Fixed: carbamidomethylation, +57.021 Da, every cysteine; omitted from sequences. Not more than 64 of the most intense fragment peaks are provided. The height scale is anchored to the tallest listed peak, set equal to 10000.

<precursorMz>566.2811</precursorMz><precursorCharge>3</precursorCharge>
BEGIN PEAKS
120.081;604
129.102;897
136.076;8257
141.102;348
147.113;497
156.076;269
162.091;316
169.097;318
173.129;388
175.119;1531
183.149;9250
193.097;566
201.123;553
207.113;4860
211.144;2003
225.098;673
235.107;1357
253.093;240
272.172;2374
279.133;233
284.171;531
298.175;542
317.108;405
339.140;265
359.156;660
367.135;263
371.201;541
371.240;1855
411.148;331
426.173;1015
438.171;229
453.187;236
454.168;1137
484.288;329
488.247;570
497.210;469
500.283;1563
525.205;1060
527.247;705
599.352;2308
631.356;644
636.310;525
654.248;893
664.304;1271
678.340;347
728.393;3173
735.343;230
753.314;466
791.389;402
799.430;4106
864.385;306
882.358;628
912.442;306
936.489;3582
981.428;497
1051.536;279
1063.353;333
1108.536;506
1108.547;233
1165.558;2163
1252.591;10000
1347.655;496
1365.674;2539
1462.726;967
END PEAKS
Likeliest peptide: YAPISGGDHAEVEVPR (99%)
Modified residues: none
Calculated monoisotopic mass: 1695.8216 Da
Precursor mass error: -0.1 ppm
Explained intensity: 79%
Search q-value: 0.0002
From protein: Tenascin (TNC, A0A8I3NFV4)
Protein positions: 927-942
Observed mass: 1695.821 Da
Marked peaks: {"y12+": 1252.591, "PI-CO internal": 183.149, "immonium Y": 136.076, "a2+": 207.113, "y7+": 799.430, "y8+": 936.489, "y6+": 728.393, "y13+": 1365.674, "y2+": 272.172, "y5+": 599.352, "y11+": 1165.558, "PI internal": 211.144, "y3+": 371.240, "y4+": 500.283, "y1+": 175.119, "b2+": 235.107, "y14+": 1462.726, "PISGGD internal": 527.247, "DH-CO internal": 225.098, "y14+++": 488.247, "IS internal": 201.123, "PIS internal": 298.175, "y10+": 1108.536, "y13-H2O+": 1347.655, "SGGD internal": 317.108, "IS-CO internal": 173.129, "AP-CO internal": 141.102, "AP internal": 169.097, "GGDH internal": 367.135, "DH internal": 253.093}

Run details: organism=Canis lupus familiaris. The sample: strain: adipose-derived mesenchymal stem cells; material: secretome (conditioned culture medium); health: healthy donor; medium: serum-free DMEM low glucose, 48 h; extract: TCA/deoxycholate protein precipitation, trypsin digest. Proteolysis: trypsin. Instrument used: Q Exactive Plus.